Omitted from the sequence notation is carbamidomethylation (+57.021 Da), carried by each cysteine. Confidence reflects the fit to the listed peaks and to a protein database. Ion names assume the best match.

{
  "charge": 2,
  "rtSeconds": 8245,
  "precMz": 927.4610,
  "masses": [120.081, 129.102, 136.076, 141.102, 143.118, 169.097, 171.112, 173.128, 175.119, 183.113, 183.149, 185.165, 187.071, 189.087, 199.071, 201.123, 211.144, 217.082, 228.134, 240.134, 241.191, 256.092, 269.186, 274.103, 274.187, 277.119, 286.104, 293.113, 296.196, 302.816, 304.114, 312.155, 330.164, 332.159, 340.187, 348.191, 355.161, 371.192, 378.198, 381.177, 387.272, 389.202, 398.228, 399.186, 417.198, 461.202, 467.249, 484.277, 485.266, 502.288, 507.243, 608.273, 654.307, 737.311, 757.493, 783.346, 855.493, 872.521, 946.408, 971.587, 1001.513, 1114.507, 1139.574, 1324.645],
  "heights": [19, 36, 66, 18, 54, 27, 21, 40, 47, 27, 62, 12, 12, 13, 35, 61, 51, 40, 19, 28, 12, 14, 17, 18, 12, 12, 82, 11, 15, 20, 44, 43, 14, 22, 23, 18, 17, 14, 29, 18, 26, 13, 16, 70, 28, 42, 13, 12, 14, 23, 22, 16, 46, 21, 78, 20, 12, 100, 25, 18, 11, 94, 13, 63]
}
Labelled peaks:
378.198 → y4
507.243 → y5 +E
654.307 → y6 +F
783.346 → y7 +E
946.408 → y8 +Y
1114.507 → y10 +PA
1324.645 → y12 +PL
201.123 → b2 +LS
330.164 → b3 +E
417.198 → b4 +S
129.102 → y1-H2O
183.113 → b2-H2O
312.155 → b3-H2O
399.186 → b4-H2O
173.128 → a2
389.202 → a4
286.104 → int. SES-H2O
304.114 → int. SES
332.159 → int. PAY
461.202 → int. PAYE
608.273 → int. PAYEF
737.311 → int. PAYEFE
120.081 → immonium F
136.076 → immonium Y
Top hit: LSESLPLPAYEFESSGK [99%]
Monoisotopic mass: 1852.9095 Da; Error: -1.1 ppm; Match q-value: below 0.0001; Taxon: Proteus mirabilis; Observed mass: 1852.907 Da

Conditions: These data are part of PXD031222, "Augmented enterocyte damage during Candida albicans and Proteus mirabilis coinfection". Species in the dataset: Candida albicans and Proteus mirabilis HI4320. Sample conditions: strain: HI4320; medium: KBM cell culture medium; treatment: none (unconditioned medium); time: 5 h. The digestion used trypsin. The instrument used was Q Exactive HF.